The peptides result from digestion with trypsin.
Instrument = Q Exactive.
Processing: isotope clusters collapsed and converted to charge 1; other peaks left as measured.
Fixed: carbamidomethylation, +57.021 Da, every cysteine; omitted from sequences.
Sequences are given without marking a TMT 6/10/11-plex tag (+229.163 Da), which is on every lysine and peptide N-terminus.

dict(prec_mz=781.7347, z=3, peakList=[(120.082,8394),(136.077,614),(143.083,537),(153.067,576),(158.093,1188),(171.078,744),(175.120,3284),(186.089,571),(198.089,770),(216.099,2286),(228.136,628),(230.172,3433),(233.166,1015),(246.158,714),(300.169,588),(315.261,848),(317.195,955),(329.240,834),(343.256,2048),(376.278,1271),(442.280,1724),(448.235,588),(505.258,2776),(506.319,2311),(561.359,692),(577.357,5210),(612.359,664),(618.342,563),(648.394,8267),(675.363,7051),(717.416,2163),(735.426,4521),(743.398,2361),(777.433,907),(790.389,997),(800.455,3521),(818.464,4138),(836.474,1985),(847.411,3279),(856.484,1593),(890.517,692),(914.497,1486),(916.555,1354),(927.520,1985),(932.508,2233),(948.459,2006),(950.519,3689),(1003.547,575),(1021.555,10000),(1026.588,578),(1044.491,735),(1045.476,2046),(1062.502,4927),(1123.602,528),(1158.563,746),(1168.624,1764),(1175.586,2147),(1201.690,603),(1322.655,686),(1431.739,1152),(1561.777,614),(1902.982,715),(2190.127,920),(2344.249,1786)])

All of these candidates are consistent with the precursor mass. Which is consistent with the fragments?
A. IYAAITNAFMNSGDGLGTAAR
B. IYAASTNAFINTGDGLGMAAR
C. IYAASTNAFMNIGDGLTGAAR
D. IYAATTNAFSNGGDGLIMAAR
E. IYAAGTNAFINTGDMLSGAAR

Result: B, IYAASTNAFINTGDGLGMAAR. b and y ions matched to peaks: 7 for A, 22 for B, 14 for C, 8 for D and 7 for E.

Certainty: secure
Ions assigned: {"1021.555": "b8", "120.082": "imm(F)", "648.394": "b4", "675.363": "y7", "577.357": "b3", "1062.502": "y11", "735.426": "b5", "818.464": "b6-H2O", "950.519": "b7", "230.172": "tag ion", "175.120": "y1", "847.411": "y9", "505.258": "y5", "506.319": "b2", "216.099": "TN internal", "932.508": "b7-H2O", "717.416": "b5-H2O", "1175.586": "y12", "343.256": "b1", "1045.476": "y11-NH3", "948.459": "y10", "836.474": "b6", "1168.624": "b9", "158.093": "y1-NH3", "790.389": "y8", "317.195": "y3", "315.261": "a1", "198.089": "TN-H2O internal", "1158.563": "y12-NH3", "1044.491": "y11-H2O", "246.158": "y2", "1322.655": "y13", "228.136": "IN internal", "136.077": "imm(Y)", "300.169": "y3-NH3", "448.235": "y4", "1003.547": "b8-H2O", "186.089": "NA internal", "618.342": "y6", "143.083": "AA internal"}